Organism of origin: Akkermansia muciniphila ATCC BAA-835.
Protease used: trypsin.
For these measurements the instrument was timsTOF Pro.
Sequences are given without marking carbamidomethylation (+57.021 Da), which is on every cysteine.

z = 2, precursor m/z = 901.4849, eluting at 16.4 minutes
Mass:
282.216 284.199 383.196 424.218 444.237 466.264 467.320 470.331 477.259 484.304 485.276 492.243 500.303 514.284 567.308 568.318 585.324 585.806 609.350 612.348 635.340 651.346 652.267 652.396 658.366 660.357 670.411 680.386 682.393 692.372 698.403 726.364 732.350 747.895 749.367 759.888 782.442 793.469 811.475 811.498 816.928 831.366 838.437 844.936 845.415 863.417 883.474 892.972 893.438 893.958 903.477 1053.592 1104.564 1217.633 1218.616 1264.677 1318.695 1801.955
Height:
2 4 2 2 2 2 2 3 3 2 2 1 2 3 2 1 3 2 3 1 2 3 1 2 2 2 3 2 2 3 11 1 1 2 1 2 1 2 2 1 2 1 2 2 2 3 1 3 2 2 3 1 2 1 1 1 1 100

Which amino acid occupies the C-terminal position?
The residue is lysine (K).

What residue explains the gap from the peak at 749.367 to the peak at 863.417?
The observed gap, 114.050, agrees with the residue mass of asparagine (N), 114.043.

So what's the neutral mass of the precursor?
1800.955 Da, found by subtracting 1.00728 from the m/z and multiplying the difference by 2.

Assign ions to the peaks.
{"477.26": "y4", "635.34": "y6", "749.37": "y7", "863.42": "y8", "1104.56": "y10", "1217.63": "y11", "1318.70": "y12", "759.89": "y14^2+", "844.94": "y16^2+", "284.20": "b3", "585.32": "b6", "698.40": "b7", "811.50": "b8", "1053.59": "b10", "732.35": "y7-17", "845.42": "y8-18", "651.35": "y12-17^2+", "466.26": "b5-18", "567.31": "b6-18", "680.39": "b7-18", "793.47": "b8-18", "670.41": "a7", "892.97": "prec-17^2+", "1801.96": "prec"}

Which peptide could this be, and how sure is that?
IGLEATLLQNNSASDKK
Probability: 99%